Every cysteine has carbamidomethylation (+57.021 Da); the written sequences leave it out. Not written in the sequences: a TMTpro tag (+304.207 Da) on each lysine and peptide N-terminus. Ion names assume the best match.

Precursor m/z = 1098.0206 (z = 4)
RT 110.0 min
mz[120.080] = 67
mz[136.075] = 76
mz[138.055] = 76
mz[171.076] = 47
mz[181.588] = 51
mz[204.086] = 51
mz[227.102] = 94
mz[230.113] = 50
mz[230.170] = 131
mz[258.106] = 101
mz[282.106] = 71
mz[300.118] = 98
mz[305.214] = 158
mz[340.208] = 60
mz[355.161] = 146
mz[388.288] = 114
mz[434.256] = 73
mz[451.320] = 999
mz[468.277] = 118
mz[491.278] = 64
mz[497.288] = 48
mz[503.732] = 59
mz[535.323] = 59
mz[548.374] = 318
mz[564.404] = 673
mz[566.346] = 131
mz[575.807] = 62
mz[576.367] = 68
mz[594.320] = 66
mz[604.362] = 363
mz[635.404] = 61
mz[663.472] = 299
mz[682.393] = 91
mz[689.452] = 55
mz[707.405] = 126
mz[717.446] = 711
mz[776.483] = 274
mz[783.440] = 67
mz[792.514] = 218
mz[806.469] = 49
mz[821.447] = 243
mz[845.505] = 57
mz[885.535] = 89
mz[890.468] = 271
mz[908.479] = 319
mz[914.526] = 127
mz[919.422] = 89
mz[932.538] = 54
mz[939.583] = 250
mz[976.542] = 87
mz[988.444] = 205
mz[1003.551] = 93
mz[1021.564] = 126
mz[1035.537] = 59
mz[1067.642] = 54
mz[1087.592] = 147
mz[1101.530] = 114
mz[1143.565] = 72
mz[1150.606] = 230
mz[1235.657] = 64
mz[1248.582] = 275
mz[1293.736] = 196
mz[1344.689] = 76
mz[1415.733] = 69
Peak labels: [(451.320, "y(1)"), (564.404, "y(2)"), (663.472, "y(3)"), (792.514, "y(4)"), (939.583, "y(5)"), (1067.642, "y(6)"), (1293.736, "y(8)"), (468.277, "b(1)"), (919.422, "b(5)"), (1248.582, "b(8)"), (594.320, "b(3)-H3PO4"), (707.405, "b(4)-H3PO4"), (821.447, "b(5)-H3PO4"), (908.479, "b(6)-H3PO4"), (988.444, "b(6)-H2O"), (1021.564, "b(7)-H3PO4"), (1101.530, "b(7)-H2O"), (1150.606, "b(8)-H3PO4"), (227.102, "PE internal"), (230.113, "TQ internal"), (258.106, "EQ internal"), (355.161, "PEQ internal"), (120.080, "imm. F"), (136.075, "imm. Y"), (305.214, "tag ion")]
Matches:
1. YGS(+79.97)LNSLESTSSSGIGSYSTQMSGTDNPEQFEVLK, 90%
Modifications: phosphorylation on S3 | Formula: C172[13C]14H293N42[15N]4O71PS | Theoretical neutral mass: 4388.0540 Da | Mass error: -0.2 ppm | From protein: Brefeldin A-inhibited guanine nucleotide-exchange protein 1 (Arfgef1, G3X9K3) | Protein positions: 659-693 | Measured neutral mass: 4388.053 Da | Order not shown by the fragments: G2-N5, S6-E8, S9-N27, P28-E29

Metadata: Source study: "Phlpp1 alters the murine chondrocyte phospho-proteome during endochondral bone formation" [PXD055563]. Sample: Mus musculus. Recorded for this sample: material: chondrocytes; extract: phosphopeptide enriched (Fe-NTA); fraction: 06. The protein sample was treated with trypsin for digestion. These spectra were measured on Orbitrap Fusion Lumos.